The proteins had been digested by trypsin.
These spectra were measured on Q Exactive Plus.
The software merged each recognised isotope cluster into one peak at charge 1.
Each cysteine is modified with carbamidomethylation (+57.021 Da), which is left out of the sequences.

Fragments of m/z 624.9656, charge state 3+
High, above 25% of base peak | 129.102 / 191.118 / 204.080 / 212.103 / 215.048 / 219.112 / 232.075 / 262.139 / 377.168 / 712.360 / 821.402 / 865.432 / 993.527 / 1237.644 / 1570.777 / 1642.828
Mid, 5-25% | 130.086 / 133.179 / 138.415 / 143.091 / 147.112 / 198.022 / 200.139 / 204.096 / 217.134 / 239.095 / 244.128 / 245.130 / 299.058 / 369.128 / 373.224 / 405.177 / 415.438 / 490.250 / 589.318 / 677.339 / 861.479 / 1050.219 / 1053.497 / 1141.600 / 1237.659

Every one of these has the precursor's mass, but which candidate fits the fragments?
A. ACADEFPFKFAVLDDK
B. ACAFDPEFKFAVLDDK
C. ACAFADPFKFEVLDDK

C

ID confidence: confident, 99%
Assigned peaks: 129.102 is y(1)-18; 130.086 is y(1)-17; 147.112 is y(1); 191.118 is int(AF-28); 204.080 is a(2); 217.134 is int(PF-28); 219.112 is int(AF); 232.075 is b(2); 244.128 is y(2)-18; 245.130 is int(PF); 262.139 is y(2); 373.224 is int(PFK); 377.168 is y(3); 405.177 is int(AFAD); 490.250 is y(4); 589.318 is y(5); 712.360 is y(12)^2+; 821.402 is y(14)^2+; 865.432 is y(7); 993.527 is y(8); 1237.644 is y(10); 1570.777 is y(13)